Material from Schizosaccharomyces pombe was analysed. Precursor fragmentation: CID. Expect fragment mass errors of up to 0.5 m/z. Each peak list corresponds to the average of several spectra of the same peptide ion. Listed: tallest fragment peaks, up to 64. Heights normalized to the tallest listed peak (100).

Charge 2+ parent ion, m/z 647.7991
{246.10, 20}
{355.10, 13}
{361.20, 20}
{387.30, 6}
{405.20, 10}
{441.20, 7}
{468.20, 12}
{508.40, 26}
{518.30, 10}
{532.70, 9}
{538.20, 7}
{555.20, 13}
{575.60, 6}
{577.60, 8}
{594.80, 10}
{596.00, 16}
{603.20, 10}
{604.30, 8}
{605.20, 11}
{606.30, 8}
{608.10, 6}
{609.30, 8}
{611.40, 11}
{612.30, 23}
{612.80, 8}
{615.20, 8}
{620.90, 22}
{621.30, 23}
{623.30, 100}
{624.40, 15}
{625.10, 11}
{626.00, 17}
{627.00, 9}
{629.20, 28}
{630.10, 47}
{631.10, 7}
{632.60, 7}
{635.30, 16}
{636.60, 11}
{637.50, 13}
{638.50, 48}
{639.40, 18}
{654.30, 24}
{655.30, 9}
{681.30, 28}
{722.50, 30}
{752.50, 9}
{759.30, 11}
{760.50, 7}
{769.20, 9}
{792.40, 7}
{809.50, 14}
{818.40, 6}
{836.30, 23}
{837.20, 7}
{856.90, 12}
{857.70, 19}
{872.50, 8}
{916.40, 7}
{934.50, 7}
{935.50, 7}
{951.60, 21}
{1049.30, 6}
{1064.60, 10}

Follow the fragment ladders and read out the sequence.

Taking the precursor at m/z 647.7991 with its charge of 2+, we get a neutral mass of 1293.584 Da.

Starting from water plus a proton (19.018), the y series reads from the C-terminus:
y2 246.10: +227.08 = a gap, perhaps A + R, or K/Q + V, or L/I + N
y3 361.20: +115.10 = D
y4 508.40: +147.20 = F
y5 623.30: +114.90 = D
y6 722.50: +99.20 = V
y7 836.30: +113.80 = N
y8 951.60: +115.30 = D
y9 1064.60: +113.00 = L/I
Final y -> MH+: 229.99 = a gap, perhaps D + D, or E + T, or M + V

Result: [229.99 Da]LDNVDFD[227.08 Da], incomplete where a mass is shown. Leu and Ile weigh the same, so both are written L.

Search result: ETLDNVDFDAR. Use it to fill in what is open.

229.99 Da is ET, whose residues add up to 230.090.
227.08 Da is AR, whose residues add up to 227.138.
Its calculated mass is 1293.584 Da, and the precursor gives 1293.584.

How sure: 0.99
Peak annotations: y2 (246.10), y3 (361.20), b4-18 (441.20), y4 (508.40), b5-18 (555.20), y5 (623.30), y5 13C (624.40), precursor-18^2 (638.50), b6-18 (654.30), y6 (722.50), y7-18 (818.40), y7 (836.30), y7 13C (837.20), b8-18 (916.40), y8 (951.60), b9 (1049.30), y9 (1064.60)